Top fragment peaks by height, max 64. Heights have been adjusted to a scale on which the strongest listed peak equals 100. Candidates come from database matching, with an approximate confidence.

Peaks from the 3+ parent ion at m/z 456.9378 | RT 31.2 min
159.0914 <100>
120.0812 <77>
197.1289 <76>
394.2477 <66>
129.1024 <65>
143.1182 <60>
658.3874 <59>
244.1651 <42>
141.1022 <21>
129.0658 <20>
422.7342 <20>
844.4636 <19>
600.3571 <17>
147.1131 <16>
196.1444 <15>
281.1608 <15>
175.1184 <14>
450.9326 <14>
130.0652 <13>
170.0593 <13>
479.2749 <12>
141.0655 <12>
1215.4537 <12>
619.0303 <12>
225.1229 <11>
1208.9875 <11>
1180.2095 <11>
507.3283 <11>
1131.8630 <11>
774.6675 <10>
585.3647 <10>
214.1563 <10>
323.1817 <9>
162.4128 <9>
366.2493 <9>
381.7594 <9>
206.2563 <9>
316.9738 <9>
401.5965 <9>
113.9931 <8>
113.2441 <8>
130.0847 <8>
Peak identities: y1 at 147.11, y2 at 244.17, y6 at 658.39, y7 at 844.46, y7^2 at 422.73, y8^2 at 479.27, y1-H2O at 129.10, y1-NH3 at 130.08, b2-NH3 at 225.12, b3-H2O at 281.16, b4-H2O at 394.25, b5-H2O at 507.33, a2 at 214.16, precursor-H2O^3 at 450.93, imm W at 159.09
Likeliest peptide: QLGLLWGKQTPK (0.90)
Measured neutral mass: 1367.792 Da
Stretches of unproven order: Q1-L4, G7-T10

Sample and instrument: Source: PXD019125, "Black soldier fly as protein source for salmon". Material from Salmo salar was analysed. Sample conditions: material: skin mucus; time: 7 weeks of feeding. The digestion used trypsin. Data were collected with HCD fragmentation on Q Exactive.